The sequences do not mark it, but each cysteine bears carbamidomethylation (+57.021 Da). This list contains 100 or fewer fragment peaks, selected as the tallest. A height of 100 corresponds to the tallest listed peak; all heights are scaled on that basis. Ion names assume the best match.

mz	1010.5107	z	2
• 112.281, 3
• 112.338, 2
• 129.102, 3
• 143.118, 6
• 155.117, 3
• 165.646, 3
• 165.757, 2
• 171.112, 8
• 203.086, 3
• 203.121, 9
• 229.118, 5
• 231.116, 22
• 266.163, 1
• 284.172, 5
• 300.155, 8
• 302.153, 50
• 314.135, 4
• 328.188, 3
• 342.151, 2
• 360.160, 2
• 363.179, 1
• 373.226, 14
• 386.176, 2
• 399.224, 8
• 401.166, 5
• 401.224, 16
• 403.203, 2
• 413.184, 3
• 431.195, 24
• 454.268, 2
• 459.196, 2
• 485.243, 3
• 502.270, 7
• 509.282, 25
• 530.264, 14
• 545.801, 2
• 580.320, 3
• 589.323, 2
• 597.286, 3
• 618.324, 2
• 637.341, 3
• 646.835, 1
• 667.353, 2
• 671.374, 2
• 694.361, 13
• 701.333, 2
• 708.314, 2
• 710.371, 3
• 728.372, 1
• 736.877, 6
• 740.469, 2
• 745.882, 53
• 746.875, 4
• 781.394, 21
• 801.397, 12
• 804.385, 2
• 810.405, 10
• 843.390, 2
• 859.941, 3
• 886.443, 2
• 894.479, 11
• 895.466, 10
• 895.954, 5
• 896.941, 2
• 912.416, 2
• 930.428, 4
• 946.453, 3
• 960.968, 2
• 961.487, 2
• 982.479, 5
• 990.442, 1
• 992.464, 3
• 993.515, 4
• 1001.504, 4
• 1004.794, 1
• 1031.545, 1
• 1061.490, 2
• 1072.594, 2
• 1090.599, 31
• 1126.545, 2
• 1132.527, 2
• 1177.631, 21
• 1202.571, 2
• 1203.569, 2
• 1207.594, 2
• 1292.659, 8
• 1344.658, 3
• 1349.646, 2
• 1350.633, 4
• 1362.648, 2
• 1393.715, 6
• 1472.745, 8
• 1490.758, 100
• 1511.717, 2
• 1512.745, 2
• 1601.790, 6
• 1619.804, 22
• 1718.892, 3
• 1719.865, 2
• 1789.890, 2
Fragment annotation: 129.102: y1-H2O, 143.118: int(AV-CO), 171.112: int(AV), 203.086: int(MA), 203.121: a2, 229.118: int(VE), 231.116: b2, 266.163: y2-H2O, 284.172: y2, 300.155: int(AVE), 302.153: b3, 314.135: int(PTD), 363.179: int(PGAH), 373.226: a4, 401.166: int(PTDS), 401.224: b4, 431.195: int(MAVE), 454.268: int(PVLSG), 502.270: a5, 509.282: y5, 530.264: b5, 545.801: y12(2+), 580.320: y6, 589.323: y13(2+), 597.286: int(PTDSPV), 637.341: y7, 646.835: y14(2+), 694.361: y8, 728.372: b7, 736.877: y16-H2O(2+), 745.882: y16(2+), 781.394: y9, 801.397: y17-H2O(2+), 810.405: y17(2+), 843.390: b8, 859.941: y18(2+), 886.443: y19-H2O(2+), 894.479: y10, 895.466: y19(2+), 912.416: b9-H2O, 930.428: b9, 960.968: y20(2+), 1001.504: p-H2O(2+), 1072.594: y12-H2O, 1090.599: y12, 1126.545: b11, 1177.631: y13, 1292.659: y14, 1393.715: y15, 1472.745: y16-H2O, 1490.758: y16, 1601.790: y17-H2O, 1619.804: y17, 1789.890: y19
Proposed peptide: VMAVEPTDSPVLSGGAPGAHK
Reliability: confident
Modified residues: none; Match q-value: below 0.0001; Protein match: Cysteine synthase (cysK, A0A412P770); Observed mass: 2019.007 Da

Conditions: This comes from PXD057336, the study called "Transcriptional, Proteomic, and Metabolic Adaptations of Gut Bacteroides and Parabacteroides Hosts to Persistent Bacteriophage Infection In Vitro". Digestion of the proteins employed trypsin. Mass spectrometer: Orbitrap Exploris 480. Fragmentation method: HCD.